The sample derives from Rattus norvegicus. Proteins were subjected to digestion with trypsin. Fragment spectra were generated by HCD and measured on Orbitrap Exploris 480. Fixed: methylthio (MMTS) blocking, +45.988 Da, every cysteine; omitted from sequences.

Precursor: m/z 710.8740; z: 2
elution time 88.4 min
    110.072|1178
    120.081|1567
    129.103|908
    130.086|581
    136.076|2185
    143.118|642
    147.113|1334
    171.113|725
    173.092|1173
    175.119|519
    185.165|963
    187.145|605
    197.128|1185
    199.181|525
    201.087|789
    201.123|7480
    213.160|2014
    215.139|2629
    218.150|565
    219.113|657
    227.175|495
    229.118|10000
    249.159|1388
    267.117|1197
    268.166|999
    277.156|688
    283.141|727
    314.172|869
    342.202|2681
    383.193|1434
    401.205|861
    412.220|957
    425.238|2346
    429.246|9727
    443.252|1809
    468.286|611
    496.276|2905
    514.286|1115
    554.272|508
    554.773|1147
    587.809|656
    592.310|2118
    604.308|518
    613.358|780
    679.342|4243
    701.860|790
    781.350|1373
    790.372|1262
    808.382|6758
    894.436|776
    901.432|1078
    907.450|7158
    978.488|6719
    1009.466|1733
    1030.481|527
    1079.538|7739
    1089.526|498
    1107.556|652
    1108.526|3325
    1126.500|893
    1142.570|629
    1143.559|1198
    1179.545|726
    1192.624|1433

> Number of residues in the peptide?
It contains 13 residues.

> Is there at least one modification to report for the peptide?
The answer is no.

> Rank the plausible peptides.
DLLTAVESYPNAK, high

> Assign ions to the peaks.
229.118 → b(2)
429.246 → y(4)
1079.538 → y(10)
201.123 → a(2)
907.450 → y(8)
808.382 → y(7)
978.488 → y(9)
679.342 → y(6)
496.276 → b(5)-H2O
342.202 → b(3)
215.139 → internal LT
425.238 → b(4)-H2O
136.076 → imm(Y)
592.310 → y(5)
443.252 → b(4)
1192.624 → y(11)
147.113 → y(1)
790.372 → y(7)-H2O
197.128 → internal LT-H2O
173.092 → internal TA
514.286 → b(5)
412.220 → y(4)-NH3
129.103 → y(1)-H2O
401.205 → internal TAVE
701.860 → parent-H2O++
613.358 → b(6)
283.141 → internal PNA
171.113 → internal AV
587.809 → y(11)-H2O++
143.118 → internal AV-CO
187.145 → internal LT-CO
130.086 → y(1)-NH3
218.150 → y(2)
199.181 → internal LL-CO
227.175 → internal LL
Further peaks fit a co-eluting peptide: EALVDLGEEFSGR, 2+, precursor 711.35. Ions: y(1) 175.119, b(2) 201.087, b(3) 314.172, y(7) 781.350, y(8) 894.436, y(10) 1108.526